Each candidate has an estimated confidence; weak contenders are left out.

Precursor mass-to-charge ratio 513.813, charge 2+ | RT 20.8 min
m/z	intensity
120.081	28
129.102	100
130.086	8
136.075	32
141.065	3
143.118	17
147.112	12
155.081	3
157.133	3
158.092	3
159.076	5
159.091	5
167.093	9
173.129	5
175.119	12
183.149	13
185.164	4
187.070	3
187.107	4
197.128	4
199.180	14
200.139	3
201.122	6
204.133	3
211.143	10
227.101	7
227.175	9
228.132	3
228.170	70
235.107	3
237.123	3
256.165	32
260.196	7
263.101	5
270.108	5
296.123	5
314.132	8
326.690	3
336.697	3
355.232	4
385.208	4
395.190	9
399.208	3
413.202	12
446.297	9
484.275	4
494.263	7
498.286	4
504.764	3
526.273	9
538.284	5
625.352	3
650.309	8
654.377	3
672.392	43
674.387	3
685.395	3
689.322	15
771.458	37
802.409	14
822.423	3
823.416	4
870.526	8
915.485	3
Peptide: [Carbamidomethyl]-VVVPESVLK, 0.85
PTMs: carbamidomethylation on the N-terminus | Calculated monoisotopic mass: 1025.6121 Da | Backbone bonds with an ion: 6 of 8 | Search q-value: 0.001 | Order not shown by the fragments: P4-E5, S6-V7
Annotated peaks:
y1+ 147.11
y2+ 260.20
y4+ 446.30
y6+ 672.39
y6++ 336.70
y7+ 771.46
y8+ 870.53
b2+ 256.17
b3+ 355.23
y1-NH3+ 130.09
y6-H2O+ 654.38
a1+ 129.10
a2+ 228.17
int(SV) 187.11
int(VP) 197.13
int(PE) 227.10
int(PES-H2O) 296.12
int(PES) 314.13
int(VPES) 413.20

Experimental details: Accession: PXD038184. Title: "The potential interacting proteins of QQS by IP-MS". The sample is from Arabidopsis thaliana. Sample conditions: material: anthers; time: flower stage 12-15; extract: immunoprecipitate. The sample was digested using trypsin. Instrument used: LTQ. Fragmentation used: HCD.